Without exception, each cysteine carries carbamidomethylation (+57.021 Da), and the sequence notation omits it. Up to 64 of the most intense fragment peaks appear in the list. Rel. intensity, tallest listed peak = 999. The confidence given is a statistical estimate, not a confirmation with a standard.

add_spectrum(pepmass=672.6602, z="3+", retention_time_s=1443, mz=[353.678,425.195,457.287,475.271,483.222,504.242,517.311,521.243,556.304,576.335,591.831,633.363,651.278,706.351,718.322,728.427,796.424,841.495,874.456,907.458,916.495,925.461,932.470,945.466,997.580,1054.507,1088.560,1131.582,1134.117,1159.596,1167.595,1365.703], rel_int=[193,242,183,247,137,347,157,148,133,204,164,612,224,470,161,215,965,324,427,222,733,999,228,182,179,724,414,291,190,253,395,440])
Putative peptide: SSSNKM[+15.9949]PTLEEYGTNLTK
ID confidence: 90%
Mods: oxidation on M6 | Formula: C84H138N22O33S | Calculated mass: 2014.9517 Da | Precursor mass error: +3.5 ppm | Intensity explained: 50% | Cleavages seen: 8 of 17 | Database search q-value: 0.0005 | Protein: Chaperone protein ClpC1, chloroplastic (CLPC1, Q9FI56) | Protein positions: 249-266 | Measured neutral mass: 2014.959 Da
Assignments: 425.195: b8^2+; 504.242: b5; 576.335: y5; 633.363: y6; 651.278: b6; 796.424: y7; 907.458: y8-18; 925.461: y8; 1054.507: y9; 1167.595: y10; 1365.703: y12

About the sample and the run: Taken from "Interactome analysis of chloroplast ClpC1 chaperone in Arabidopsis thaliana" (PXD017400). Source organism: Arabidopsis thaliana. Peptides were generated by digestion with trypsin. Mass spectrometer used: Q Exactive.